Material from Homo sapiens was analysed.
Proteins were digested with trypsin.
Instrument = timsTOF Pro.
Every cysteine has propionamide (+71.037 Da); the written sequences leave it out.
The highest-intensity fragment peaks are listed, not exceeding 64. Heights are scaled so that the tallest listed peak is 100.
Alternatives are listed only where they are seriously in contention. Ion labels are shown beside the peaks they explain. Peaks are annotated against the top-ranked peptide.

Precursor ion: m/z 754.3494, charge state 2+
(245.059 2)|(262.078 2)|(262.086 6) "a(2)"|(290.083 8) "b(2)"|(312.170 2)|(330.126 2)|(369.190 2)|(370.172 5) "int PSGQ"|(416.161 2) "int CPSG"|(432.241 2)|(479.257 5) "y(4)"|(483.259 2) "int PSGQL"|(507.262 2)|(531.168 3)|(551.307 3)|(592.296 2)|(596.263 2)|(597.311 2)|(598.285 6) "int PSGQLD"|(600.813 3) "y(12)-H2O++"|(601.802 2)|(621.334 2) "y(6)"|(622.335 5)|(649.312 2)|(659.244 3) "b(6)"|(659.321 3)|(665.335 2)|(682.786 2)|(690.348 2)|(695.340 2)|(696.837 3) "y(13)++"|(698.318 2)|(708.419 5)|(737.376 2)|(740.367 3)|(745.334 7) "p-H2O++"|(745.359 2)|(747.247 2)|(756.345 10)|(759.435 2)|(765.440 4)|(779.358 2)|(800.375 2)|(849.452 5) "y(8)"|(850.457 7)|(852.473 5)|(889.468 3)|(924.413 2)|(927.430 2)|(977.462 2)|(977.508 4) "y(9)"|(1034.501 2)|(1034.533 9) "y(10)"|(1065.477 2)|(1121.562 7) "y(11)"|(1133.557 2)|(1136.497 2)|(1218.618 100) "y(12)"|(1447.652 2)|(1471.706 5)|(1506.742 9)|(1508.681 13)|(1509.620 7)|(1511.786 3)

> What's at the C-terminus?
The residue is lysine (K).

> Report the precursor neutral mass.
1506.684 Da = 2 × (m/z − 1.00728).

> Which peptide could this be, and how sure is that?
DCPSGQLDAAGFQK
Assignment confidence: confident, 99%
Competing matches: n/a

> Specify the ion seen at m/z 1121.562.
m/z 1121.562, ion y(11), the last 11 residues (SGQLDAAGFQK), charge 1+.

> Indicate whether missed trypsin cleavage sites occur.
It has none.

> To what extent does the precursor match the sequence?
The mass error is +4.6 ppm, as the calculated m/z is 754.3459.

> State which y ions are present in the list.
y4, y6, y8, y9, y10, y11, y12 and y13.